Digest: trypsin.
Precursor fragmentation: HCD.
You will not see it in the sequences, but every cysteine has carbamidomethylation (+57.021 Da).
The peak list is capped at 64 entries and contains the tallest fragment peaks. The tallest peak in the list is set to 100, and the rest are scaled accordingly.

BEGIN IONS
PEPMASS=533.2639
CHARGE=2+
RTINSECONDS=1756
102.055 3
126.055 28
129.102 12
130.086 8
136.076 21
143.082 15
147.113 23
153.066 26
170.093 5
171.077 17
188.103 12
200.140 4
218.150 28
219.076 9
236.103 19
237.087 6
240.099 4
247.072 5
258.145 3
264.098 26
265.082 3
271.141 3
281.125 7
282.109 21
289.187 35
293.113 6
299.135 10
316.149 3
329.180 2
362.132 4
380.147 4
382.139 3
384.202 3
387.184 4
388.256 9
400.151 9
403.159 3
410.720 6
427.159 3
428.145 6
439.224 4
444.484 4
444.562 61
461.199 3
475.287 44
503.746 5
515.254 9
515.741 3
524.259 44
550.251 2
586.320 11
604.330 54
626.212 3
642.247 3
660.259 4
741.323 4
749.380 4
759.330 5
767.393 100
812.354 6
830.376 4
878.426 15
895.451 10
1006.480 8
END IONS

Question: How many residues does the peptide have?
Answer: Peptide length = 9 residues.

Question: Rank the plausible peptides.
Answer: [Acetyl]-QQYESVAAK
Match probability: 0.99

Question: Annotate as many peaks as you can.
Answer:
m/z 102.055: E immonium
m/z 129.102: y1-H2O
m/z 130.086: y1-NH3
m/z 136.076: Y immonium
m/z 143.082: a1
m/z 147.113: y1
m/z 171.077: b1
m/z 200.140: y2-H2O
m/z 218.150: y2
m/z 258.145: int. SVA
m/z 271.141: a2
m/z 281.125: b2-H2O
m/z 282.109: b2-NH3
m/z 289.187: y3
m/z 293.113: int. YE
m/z 299.135: b2
m/z 316.149: int. ESV
m/z 329.180: int. SVAA
m/z 362.132: int. YES-H2O
m/z 380.147: int. YES
m/z 384.202: y7²⁺
m/z 388.256: y4
m/z 439.224: y8-H2O²⁺
m/z 475.287: y5
m/z 524.259: parent-H2O²⁺
m/z 586.320: y6-H2O
m/z 604.330: y6
m/z 660.259: b5-H2O
m/z 749.380: y7-H2O
m/z 759.330: b6-H2O
m/z 767.393: y7
m/z 830.376: b7-H2O
m/z 878.426: y8-NH3
m/z 895.451: y8

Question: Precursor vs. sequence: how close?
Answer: The calculated value is m/z 533.2642, and the resulting error is -0.6 ppm.

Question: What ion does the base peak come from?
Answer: mz=767.393; ion=y7; description=the last 7 residues (YESVAAK), charge 1+